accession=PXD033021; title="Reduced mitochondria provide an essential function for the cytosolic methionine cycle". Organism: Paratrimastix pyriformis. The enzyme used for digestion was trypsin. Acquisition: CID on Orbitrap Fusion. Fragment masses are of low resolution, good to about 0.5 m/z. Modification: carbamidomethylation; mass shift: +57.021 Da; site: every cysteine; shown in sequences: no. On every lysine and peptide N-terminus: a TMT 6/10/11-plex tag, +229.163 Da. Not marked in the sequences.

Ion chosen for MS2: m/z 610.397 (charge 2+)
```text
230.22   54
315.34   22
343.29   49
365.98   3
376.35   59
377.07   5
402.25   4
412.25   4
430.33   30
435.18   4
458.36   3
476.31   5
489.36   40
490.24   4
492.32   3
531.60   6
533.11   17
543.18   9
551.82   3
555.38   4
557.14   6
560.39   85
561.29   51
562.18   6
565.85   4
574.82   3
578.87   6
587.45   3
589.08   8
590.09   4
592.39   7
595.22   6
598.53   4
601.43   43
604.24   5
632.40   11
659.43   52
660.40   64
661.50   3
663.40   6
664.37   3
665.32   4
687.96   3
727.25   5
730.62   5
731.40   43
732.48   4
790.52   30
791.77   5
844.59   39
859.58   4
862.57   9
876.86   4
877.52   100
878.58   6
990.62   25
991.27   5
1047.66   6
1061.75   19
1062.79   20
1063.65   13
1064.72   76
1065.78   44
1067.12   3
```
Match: LSMVALK (0.99)
Modified residues: only the fixed ones
Molecular formula: C50[13C]8H104N10[15N]2O13S
Calculated monoisotopic mass: 1218.7776 Da
Matched intensity: 60%
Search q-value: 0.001
Taxon: Paratrimastix pyriformis
Peak labels:
315.34 a_1
343.29 b_1
376.35 y_1
402.25 a_2
412.25 b_2-H2O
430.33 b_2
489.36 y_2
490.24 y_2 13C
543.18 b_3-H2O
560.39 y_3
601.43 p-H2O^2
632.40 a_4
659.43 y_4
660.40 b_4
661.50 b_4 13C
731.40 b_5
732.48 b_5 13C
790.52 y_5
844.59 b_6
859.58 y_6-H2O
877.52 y_6
878.58 y_6 13C